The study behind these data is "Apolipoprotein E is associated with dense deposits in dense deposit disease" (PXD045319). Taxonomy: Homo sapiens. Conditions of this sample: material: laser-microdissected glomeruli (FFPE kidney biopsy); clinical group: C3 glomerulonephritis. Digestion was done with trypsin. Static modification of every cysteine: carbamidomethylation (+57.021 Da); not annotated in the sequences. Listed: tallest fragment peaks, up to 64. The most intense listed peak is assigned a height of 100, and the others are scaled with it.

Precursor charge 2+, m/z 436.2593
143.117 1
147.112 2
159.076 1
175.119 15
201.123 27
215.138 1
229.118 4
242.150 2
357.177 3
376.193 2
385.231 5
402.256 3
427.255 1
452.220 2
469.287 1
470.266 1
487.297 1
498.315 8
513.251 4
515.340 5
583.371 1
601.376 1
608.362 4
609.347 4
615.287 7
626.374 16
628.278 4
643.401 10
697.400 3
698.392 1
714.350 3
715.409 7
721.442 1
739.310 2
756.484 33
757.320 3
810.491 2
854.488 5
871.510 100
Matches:
* DIQLARR [0.99]
Modified residues: none
Formula: C36H66N14O11
Monoisotopic mass: 870.5035 Da
Intensity explained: 80%
Bonds covered: 5 of 6
Precursor neutral mass: 870.504 Da
Residues the ladder does not order: A5-R6
Marked peaks:
143.117 1 unassigned
147.112 2 unassigned
159.076 1 unassigned
175.119 15 y1
201.123 27 a2
215.138 1 unassigned
229.118 4 b2
242.150 2 internal IQ
357.177 3 b3
376.193 2 unassigned
385.231 5 y3-17
402.256 3 y3
427.255 1 parent-18(2+)
452.220 2 unassigned
469.287 1 internal QLAR
470.266 1 unassigned
487.297 1 unassigned
498.315 8 y4-17
513.251 4 unassigned
515.340 5 y4
583.371 1 unassigned
601.376 1 unassigned
608.362 4 unassigned
609.347 4 unassigned
615.287 7 unassigned
626.374 16 y5-17
628.278 4 unassigned
643.401 10 y5
697.400 3 b6
698.392 1 unassigned
714.350 3 unassigned
715.409 7 unassigned
721.442 1 unassigned
739.310 2 unassigned
756.484 33 y6
757.320 3 unassigned
810.491 2 unassigned
854.488 5 unassigned
871.510 100 parent